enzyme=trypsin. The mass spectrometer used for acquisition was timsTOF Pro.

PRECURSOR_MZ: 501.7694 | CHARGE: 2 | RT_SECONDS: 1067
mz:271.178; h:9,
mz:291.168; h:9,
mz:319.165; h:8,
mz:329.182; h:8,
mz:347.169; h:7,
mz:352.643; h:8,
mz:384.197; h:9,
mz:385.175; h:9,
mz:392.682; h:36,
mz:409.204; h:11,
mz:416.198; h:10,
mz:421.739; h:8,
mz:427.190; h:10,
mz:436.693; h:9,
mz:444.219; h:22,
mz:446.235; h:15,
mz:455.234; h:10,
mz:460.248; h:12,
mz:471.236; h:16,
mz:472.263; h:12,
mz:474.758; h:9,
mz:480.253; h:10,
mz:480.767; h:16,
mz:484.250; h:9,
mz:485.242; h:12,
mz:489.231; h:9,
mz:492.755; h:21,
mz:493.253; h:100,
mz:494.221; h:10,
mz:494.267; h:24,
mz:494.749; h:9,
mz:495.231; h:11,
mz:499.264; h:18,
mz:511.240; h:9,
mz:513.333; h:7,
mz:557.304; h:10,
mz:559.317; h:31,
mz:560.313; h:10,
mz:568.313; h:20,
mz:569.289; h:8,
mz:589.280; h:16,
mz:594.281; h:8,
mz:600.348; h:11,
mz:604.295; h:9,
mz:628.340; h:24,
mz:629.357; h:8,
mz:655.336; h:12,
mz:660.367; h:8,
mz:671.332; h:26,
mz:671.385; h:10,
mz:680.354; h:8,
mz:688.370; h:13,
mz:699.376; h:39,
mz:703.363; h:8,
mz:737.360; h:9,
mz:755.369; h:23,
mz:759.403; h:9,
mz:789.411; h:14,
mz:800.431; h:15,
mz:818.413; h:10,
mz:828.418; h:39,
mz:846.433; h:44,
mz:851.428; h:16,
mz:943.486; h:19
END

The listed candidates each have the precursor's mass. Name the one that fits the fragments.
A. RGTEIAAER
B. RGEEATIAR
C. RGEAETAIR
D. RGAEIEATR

(A)
Totals of matched b and y ions: 10 for A, 4 for B, 4 for C and 3 for D.

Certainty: 0.99
Fragment matches:
m/z 427.190: b4-NH3
m/z 444.219: b4
m/z 446.235: y4
m/z 493.253: p-NH3 2+
m/z 557.304: b5
m/z 559.317: y5
m/z 600.348: a6
m/z 628.340: b6
m/z 671.332: y6-NH3
m/z 671.385: a7
m/z 688.370: y6
m/z 699.376: b7
m/z 789.411: y7
m/z 828.418: b8
m/z 846.433: y8